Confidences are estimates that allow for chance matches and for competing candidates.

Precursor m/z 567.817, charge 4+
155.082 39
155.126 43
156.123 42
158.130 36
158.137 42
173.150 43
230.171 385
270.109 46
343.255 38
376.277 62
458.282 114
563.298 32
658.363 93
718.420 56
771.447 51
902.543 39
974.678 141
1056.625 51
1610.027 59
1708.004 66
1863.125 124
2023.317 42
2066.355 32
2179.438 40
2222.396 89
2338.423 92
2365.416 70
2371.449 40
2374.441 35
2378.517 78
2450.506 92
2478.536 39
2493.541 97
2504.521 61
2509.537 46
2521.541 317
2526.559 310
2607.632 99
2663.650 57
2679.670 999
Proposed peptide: (+229.16)-THIHLAPGLPGDPGIISGMR
P(correct): 0.60
Could also be: none
Ions assigned:
- cleaved tag, 230.17
- y5, 563.30
- y6-H2O, 658.36
- b4, 718.42
- b6, 902.54
- b8, 1056.63

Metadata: Organism: Homo sapiens. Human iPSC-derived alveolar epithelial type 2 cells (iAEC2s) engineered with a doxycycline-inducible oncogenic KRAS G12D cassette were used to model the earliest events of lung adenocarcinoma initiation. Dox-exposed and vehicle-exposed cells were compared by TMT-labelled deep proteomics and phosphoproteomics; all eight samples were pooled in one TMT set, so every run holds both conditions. Recorded for this sample: strain: iPSC line with NKX2-1 GFP and SFTPC tdTomato reporters; material: iPSC-derived alveolar epithelial type 2 cells; genotype: doxycycline-inducible KRAS G12D in AAVS1; extract: whole proteome; tmt mix: doxycycline vs vehicle. Protease used: trypsin. Instrument: Q Exactive HF-X. Where isotope peaks gave a fragment's charge, it was converted to its singly charged m/z.